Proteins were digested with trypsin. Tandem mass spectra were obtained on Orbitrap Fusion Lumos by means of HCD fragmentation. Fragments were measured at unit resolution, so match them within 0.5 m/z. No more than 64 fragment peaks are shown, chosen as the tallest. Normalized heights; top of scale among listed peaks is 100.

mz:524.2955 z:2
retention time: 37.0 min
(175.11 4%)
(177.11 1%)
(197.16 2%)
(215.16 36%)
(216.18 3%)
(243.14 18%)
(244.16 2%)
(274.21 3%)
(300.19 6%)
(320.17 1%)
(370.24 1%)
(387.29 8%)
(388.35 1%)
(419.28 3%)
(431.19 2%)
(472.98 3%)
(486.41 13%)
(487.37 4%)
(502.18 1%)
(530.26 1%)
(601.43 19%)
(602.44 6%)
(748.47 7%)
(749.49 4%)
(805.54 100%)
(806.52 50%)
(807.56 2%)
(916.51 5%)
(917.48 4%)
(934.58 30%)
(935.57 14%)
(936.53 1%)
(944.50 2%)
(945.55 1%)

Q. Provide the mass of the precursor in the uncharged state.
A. 1046.576 Da, found by subtracting 1.00728 from the m/z and multiplying the difference by 2.

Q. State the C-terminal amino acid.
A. R, arginine.

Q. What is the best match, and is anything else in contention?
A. LEGFDVLVR, 0.99

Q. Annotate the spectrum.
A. 805.54 -> y7, 806.52 -> y7 M+1, 215.16 -> a2, 934.58 -> y8, 601.43 -> y5, 243.14 -> b2, 935.57 -> y8 M+1, 486.41 -> y4, 387.29 -> y3, 748.47 -> y6, 602.44 -> y5 M+1, 300.19 -> b3, 916.51 -> y8-H2O, 175.11 -> y1, 749.49 -> y6 M+1, 487.37 -> y4 M+1, 419.28 -> a4, 274.21 -> y2, 388.35 -> y3 M+1

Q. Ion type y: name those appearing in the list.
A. y1, y2, y3, y4, y5, y6, y7 and y8.

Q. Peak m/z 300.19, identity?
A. m/z 300.19 is assigned as b3, that is, the first 3 residues (LEG), charge 1+.

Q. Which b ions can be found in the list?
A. b2 and b3.

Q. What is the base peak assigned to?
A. The ion y7 gives the peak at m/z 805.54; it corresponds to the last 7 residues (GFDVLVR), charge 1+.